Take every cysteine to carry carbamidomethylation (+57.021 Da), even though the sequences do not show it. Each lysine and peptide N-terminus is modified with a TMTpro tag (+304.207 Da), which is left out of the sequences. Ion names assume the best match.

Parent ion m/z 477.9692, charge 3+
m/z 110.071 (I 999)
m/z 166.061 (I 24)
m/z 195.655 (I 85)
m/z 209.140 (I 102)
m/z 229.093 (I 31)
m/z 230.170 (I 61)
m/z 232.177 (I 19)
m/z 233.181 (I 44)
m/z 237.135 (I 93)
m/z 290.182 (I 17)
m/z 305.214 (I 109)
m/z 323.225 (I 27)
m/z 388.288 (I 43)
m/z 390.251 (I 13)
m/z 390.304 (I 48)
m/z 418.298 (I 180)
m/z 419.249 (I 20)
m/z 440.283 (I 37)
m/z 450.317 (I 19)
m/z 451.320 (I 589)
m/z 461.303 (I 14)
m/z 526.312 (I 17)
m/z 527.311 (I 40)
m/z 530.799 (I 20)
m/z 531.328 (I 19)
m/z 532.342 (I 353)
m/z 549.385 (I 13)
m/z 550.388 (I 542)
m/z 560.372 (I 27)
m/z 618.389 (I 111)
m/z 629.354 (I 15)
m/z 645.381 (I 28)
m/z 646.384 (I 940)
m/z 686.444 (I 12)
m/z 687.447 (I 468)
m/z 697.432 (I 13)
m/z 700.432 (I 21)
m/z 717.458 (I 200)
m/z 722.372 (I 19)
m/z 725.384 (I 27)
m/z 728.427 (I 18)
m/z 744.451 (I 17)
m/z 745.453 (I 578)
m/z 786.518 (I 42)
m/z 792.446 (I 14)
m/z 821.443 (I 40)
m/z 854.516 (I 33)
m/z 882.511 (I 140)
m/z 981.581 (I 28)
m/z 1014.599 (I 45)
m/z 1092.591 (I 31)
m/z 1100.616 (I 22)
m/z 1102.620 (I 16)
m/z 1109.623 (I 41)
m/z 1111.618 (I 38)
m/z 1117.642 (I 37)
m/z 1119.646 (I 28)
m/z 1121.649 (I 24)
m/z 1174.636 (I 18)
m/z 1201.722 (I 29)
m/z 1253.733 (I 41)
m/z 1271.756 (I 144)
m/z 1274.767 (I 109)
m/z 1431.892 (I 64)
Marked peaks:
- y(1) +K, 451.320
- y(2) +V, 550.388
- y(3) +H, 687.447
- y(4) +V, 786.518
- y(6) +NN, 1014.599
- b(1) +I, 418.298
- b(2) +N, 532.342
- b(3) +N, 646.384
- b(4) +V, 745.453
- b(5) +H, 882.511
- b(6) +V, 981.581
- b(3)-NH3, 629.354
- b(4)-NH3, 728.427
- a(1), 390.304
- a(3), 618.389
- a(4), 717.458
- a(5), 854.516
- precursor, 1431.892
- int VH-CO, 209.140
- int NN, 229.093
- int VH, 237.135
- Imm-H, 110.071
- tag ion, 305.214
Proposed sequence: INNVHVK
Conf.: 99%
Calculated monoisotopic mass: 1430.8855 Da
Error: +0.2 ppm
Bond coverage: 6 of 6
Organism: Rattus norvegicus
Residues whose order the peaks leave open: none

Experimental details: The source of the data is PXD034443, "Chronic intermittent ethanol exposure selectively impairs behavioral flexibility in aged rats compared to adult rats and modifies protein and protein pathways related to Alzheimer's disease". The sample comes from Rattus norvegicus. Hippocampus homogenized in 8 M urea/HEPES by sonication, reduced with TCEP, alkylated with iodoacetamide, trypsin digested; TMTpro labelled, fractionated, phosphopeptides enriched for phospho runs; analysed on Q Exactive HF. Experimental condition: material: hippocampus; time: aged (70 weeks old at start); tmt mix: ethanol gavage and water gavage rats; fraction: 12. The peptides result from digestion with trypsin. Data acquired on Q Exactive HF.